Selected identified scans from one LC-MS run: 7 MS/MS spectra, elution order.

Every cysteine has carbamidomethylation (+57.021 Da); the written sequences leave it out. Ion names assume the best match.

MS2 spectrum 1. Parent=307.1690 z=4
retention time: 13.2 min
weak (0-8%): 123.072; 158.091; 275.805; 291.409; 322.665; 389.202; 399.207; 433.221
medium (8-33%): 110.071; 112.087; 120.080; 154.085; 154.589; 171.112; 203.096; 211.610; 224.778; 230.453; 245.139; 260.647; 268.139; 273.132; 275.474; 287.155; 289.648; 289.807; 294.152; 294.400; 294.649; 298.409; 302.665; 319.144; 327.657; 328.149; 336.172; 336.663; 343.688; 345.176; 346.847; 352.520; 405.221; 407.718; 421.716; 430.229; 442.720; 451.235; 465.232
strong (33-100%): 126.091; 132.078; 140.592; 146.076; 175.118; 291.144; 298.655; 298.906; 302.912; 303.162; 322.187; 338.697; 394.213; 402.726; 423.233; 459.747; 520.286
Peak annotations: 175.118 y1+ +R, 322.187 y2+ +F, 423.233 y3+ +T, 520.286 y4+ +P, 260.647 y4++, 338.697 y5++ +R, 402.726 y6++ +Q, 459.747 y7++ +N, 352.520 y8+++ +H, 171.112 b1+ +[Acetyl]-K, 154.589 b2++ +H, 211.610 b3++ +N, 158.091 y1-NH3+, 405.221 y3-H2O+, 451.235 y7-NH3++, 291.144 b2-NH3+, 146.076 b2-NH3++, 203.096 b3-NH3++, 345.176 b5-NH3++, 302.665 prec-H2O++++, 302.912 prec-NH3++++, 399.207 internal NQR, 110.071 Imm-H, 112.087 Imm-R-NH3, 120.080 Imm-F, 303.162 prec-NH3++++ isotope
Call: [Acetyl]-KHNQRPTFR (confidence 0.99)
Mods: acetylation on the N-terminus
Precursor mass error: -0.6 ppm
Matched intensity: 57%
Stretches of unproven order: none

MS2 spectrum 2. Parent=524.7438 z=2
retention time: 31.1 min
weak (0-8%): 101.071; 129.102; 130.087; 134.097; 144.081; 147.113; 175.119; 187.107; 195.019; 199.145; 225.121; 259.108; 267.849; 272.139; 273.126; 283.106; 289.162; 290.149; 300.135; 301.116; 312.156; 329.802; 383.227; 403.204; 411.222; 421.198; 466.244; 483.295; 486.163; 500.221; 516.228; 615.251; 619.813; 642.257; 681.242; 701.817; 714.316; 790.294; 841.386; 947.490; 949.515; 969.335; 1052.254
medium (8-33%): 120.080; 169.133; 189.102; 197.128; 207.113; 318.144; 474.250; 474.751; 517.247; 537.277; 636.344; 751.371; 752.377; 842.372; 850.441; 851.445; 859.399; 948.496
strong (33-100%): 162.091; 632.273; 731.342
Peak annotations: 175.119 y1+ +R, 289.162 y2+ +N, 403.204 y3+ +N, 517.247 y4+ +N, 632.273 y5+ +D, 731.342 y6+ +V, 859.399 y7+ +Q, 318.144 b2+ +[Acetyl]-FQ, 272.139 y2-NH3+, 500.221 y4-NH3+, 615.251 y5-NH3+, 714.316 y6-NH3+, 841.386 y7-H2O+, 842.372 y7-NH3+, 421.198 y7-H2O++, 300.135 b2-H2O+, 301.116 b2-NH3+, 162.091 a1+, 290.149 a2+, 516.228 prec-NH3++, 101.071 Imm-Q, 120.080 Imm-F
Call: [Acetyl]-FQVDNNNR (confidence 0.99)
Mods: acetylation on the N-terminus
Precursor mass error: -0.3 ppm
Matched intensity: 57%
Stretches of unproven order: none

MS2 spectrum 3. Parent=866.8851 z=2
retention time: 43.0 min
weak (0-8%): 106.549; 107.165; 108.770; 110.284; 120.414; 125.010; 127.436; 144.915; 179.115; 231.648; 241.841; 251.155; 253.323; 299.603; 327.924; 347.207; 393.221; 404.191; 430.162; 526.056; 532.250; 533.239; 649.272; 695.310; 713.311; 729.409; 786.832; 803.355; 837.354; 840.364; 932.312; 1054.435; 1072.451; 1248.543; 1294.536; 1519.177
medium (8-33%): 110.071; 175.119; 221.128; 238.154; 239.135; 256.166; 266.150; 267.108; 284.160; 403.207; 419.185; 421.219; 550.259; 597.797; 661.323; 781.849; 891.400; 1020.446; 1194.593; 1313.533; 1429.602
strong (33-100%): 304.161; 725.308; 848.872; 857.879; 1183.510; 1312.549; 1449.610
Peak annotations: 175.119 y1+ +R, 304.161 y2+ +E, 419.185 y3+ +D, 891.400 y7+, 1020.446 y8+ +E, 1183.510 y9+ +Y, 1312.549 y10+ +E, 1449.610 y11+ +H, 725.308 y11++, 781.849 y12++ +L, 284.160 b2+ +[Acetyl]-QL, 421.219 b3+ +H, 550.259 b4+ +E, 1072.451 b8+, 1429.602 b11+ +LED, 1294.536 y10-H2O+, 266.150 b2-H2O+, 403.207 b3-H2O+, 404.191 b3-NH3+, 532.250 b4-H2O+, 533.239 b4-NH3+, 695.310 b5-H2O+, 1054.435 b8-H2O+, 256.166 a2+, 393.221 a3+, 857.879 prec-H2O++, 267.108 internal HE, 110.071 Imm-H
Call: [Acetyl]-QLHEYETELEDER (confidence 0.99)
Mods: acetylation on the N-terminus
Precursor mass error: -1.8 ppm
Matched intensity: 75%
Stretches of unproven order: T7-E8, L9-E10

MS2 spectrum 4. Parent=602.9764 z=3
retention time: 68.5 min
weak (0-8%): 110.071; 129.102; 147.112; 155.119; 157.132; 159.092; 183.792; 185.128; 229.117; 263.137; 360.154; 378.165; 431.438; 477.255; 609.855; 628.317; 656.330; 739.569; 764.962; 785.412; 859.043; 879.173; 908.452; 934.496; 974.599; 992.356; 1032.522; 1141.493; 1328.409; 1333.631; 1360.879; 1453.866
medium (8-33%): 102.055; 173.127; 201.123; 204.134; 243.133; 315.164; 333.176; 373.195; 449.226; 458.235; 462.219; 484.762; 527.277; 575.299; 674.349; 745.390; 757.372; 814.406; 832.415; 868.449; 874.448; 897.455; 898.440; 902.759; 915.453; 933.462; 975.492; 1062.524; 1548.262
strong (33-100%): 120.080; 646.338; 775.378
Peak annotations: 147.112 y1+ +K, 204.134 y2+ +G, 333.176 y3+ +E, 462.219 y4+ +E, 575.299 y5+ +L, 646.338 y6+ +A, 775.378 y7+ +E, 874.448 y8+ +V, 975.492 y9+ +T, 1062.524 y10+ +S, 527.277 b4+, 674.349 b5+ +F, 745.390 b6+ +A, 373.195 b6++, 832.415 b7+ +S, 933.462 b8+ +T, 1032.522 b9+ +V, 129.102 y1-H2O+, 315.164 y3-H2O+, 757.372 y7-H2O+, 656.330 b5-H2O+, 814.406 b7-H2O+, 915.453 b8-H2O+, 458.235 b8-H2O++, 157.132 internal AL-CO, 173.127 internal TV-CO, 185.128 internal AL, 201.123 internal TV, 229.117 internal VE, 243.133 internal LE, 102.055 Imm-E, 120.080 Imm-F
Call: [Acetyl]-KLQDFASTVEALEEGK (confidence 0.99)
Mods: acetylation on the N-terminus
Precursor mass error: +1.5 ppm
Matched intensity: 73%
Stretches of unproven order: K1-D4

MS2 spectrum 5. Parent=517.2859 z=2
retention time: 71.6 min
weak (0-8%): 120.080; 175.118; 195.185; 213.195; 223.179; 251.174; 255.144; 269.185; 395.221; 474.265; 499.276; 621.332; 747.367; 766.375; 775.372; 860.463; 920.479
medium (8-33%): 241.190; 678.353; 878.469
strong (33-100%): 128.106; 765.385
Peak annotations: 175.118 y1+ +R, 474.265 y4+ +GLE, 621.332 y5+ +F, 678.353 y6+ +G, 765.385 y7+ +S, 878.469 y8+ +L, 269.185 b2+ +[Acetyl]-LL, 747.367 y7-H2O+, 860.463 y8-H2O+, 251.174 b2-H2O+, 128.106 a1+, 241.190 a2+, 120.080 Imm-F
Call: [Acetyl]-LLSGFGLER (confidence 0.99)
Mods: acetylation on the N-terminus
Precursor mass error: -3.0 ppm
Matched intensity: 94%
Stretches of unproven order: G6-E8

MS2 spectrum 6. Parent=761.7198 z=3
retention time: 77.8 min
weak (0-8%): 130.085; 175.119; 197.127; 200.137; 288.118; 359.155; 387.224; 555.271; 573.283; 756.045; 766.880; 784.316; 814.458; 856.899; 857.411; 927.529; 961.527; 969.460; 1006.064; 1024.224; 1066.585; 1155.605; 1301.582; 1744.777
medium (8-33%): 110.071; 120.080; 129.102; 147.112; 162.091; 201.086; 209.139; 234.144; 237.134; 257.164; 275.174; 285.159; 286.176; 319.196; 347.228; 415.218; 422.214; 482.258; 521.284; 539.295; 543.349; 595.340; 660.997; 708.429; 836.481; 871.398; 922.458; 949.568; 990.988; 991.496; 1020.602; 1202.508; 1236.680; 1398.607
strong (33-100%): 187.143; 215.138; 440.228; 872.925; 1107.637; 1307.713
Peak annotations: 147.112 y1+ +K, 234.144 y2+ +S, 347.228 y3+ +I, 543.349 y5+ +PV, 814.458 y8+ +DGV, 961.527 y9+ +F, 1155.605 y11+ +GH, 766.880 y14++ +TFE, 872.925 y16++ +PD, 922.458 y17++ +V, 990.988 y18++ +H, 660.997 y18+++, 440.228 b3+ +[Acetyl]-FLH, 539.295 b4+ +V, 129.102 y1-H2O+, 130.085 y1-NH3+, 215.138 y4-NH3++, 285.159 b2-H2O+, 422.214 b3-H2O+, 521.284 b4-H2O+, 162.091 a1+, 275.174 a2+, 756.045 prec-NH3+++, 110.071 Imm-H, 120.080 Imm-F, 991.496 y18++ isotope
Call: [Acetyl]-FLHVPDTFEGHFDGVPVISK (confidence 0.99)
Mods: acetylation on the N-terminus
Precursor mass error: +0.2 ppm
Matched intensity: 42%
Stretches of unproven order: F1-L2, P5-D6, T7-E9, G10-H11, D13-V15, P16-V17

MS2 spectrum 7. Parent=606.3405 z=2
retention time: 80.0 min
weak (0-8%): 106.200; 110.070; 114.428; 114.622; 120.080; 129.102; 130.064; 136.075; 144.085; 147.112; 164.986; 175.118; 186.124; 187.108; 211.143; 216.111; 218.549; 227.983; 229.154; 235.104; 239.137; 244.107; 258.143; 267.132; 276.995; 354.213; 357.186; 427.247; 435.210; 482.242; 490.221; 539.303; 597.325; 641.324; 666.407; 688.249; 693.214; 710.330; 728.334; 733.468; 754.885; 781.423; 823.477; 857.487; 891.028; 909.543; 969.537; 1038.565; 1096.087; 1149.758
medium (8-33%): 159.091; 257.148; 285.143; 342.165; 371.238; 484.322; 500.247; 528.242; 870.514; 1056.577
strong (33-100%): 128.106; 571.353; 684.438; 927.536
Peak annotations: 175.118 y1+ +R, 371.238 y3+ +PV, 484.322 y4+ +L, 571.353 y5+ +S, 684.438 y6+ +L, 870.514 y7+ +W, 927.536 y8+ +G, 1056.577 y9+ +E, 285.143 b2+ +[Acetyl]-LE, 342.165 b3+ +G, 528.242 b4+ +W, 641.324 b5+ +L, 354.213 y3-NH3+, 427.247 y7-NH3++, 1038.565 y9-H2O+, 267.132 b2-H2O+, 128.106 a1+, 257.148 a2+, 500.247 a4+, 211.143 internal LP, 216.111 internal GW-CO, 244.107 internal GW, 159.091 Imm-W
Call: [Acetyl]-LEGWLSLPVR (confidence 0.99)
Mods: acetylation on the N-terminus
Precursor mass error: -3.8 ppm
Matched intensity: 86%
Stretches of unproven order: P8-V9

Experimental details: Source species: Homo sapiens. Proteins were proteolysed with trypsin. Fragmented using HCD.